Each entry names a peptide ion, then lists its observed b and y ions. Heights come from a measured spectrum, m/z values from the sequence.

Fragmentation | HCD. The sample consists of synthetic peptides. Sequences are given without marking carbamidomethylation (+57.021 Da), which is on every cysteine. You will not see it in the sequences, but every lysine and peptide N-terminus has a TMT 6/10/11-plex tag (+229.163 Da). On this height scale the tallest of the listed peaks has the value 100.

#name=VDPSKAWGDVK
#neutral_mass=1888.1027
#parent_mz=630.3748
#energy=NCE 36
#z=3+
MZ | Rel. Int. | ion
:--- | :--- | :---
329.24 | 17 | b1
376.28 | 14 | y1
444.27 | 100 | b2
475.34 | 41 | y2
493.31 | 9 | b5++
528.83 | 11 | b6++
590.37 | 4 | y3
621.87 | 7 | b7++
628.35 | 2 | b4
631.39 | 67 | y7++
647.39 | 18 | y4
650.38 | 3 | b8++
674.90 | 3 | y8++
707.89 | 28 | b9++
723.43 | 100 | y9++
757.42 | 4 | b10++
780.94 | 12 | y10++
833.47 | 14 | y5
904.51 | 10 | y6
985.61 | 1 | b5
1056.65 | 1 | b6
1414.77 | 1 | b9

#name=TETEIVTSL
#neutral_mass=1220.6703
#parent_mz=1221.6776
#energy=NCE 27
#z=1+
MZ | Rel. Int. | ion
:--- | :--- | :---
331.22 | 4 | b1
460.26 | 14 | b2
561.31 | 9 | b3
690.35 | 43 | b4
803.43 | 78 | b5
902.50 | 100 | b6
1003.55 | 45 | b7
1090.58 | 20 | b8

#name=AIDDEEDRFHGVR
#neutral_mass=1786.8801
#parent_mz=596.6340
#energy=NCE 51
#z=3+
MZ | Rel. Int. | ion
:--- | :--- | :---
175.12 | 100 | y1
234.64 | 10 | y4++
274.19 | 5 | y2
301.21 | 50 | b1
331.21 | 33 | y3
414.29 | 20 | b2
443.74 | 3 | y7++
468.27 | 26 | y4
529.32 | 35 | b3
572.78 | 2 | y9++
587.28 | 9 | b8++
615.34 | 21 | y5
644.35 | 48 | b4
773.39 | 10 | b5
902.43 | 5 | b6
1017.46 | 6 | b7

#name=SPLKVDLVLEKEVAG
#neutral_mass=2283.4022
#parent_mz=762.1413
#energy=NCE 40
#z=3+
MZ | Rel. Int. | ion
:--- | :--- | :---
147.08 | 1 | y2
317.20 | 31 | b1
442.80 | 14 | b4++
492.34 | 6 | b5++
527.34 | 6 | b3
549.85 | 100 | b6++
606.39 | 22 | b7++
655.93 | 20 | b8++
712.47 | 8 | b9++
732.45 | 11 | y5
776.99 | 9 | b10++
861.49 | 9 | y6
879.54 | 2 | y12++
884.60 | 3 | b4
955.62 | 1 | b11++
974.57 | 15 | y7
984.61 | 7 | y14++
1073.64 | 6 | y8
1098.69 | 6 | b6
1186.72 | 9 | y9
1211.78 | 2 | b7
1301.75 | 3 | y10
1310.84 | 2 | b8
1400.82 | 2 | y11

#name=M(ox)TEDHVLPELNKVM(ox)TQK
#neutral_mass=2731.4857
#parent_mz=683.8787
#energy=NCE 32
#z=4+
MZ | Rel. Int. | ion
:--- | :--- | :---
376.28 | 3 | y1
430.19 | 100 | b5++
479.73 | 63 | b6++
504.33 | 1 | y2
536.27 | 27 | b7++
554.66 | 15 | y10+++
592.35 | 5 | y11+++
604.88 | 2 | y6++
605.38 | 4 | y3
607.30 | 2 | b3
649.32 | 1 | b9++
661.90 | 5 | y7++
671.06 | 2 | y13+++
718.44 | 4 | y8++
722.32 | 8 | b4
752.42 | 2 | y4
782.96 | 3 | y9++
831.49 | 69 | y10++
851.49 | 1 | y5
859.38 | 6 | b5
888.03 | 15 | y11++
937.56 | 2 | y12++
958.45 | 2 | b6
1071.53 | 2 | b7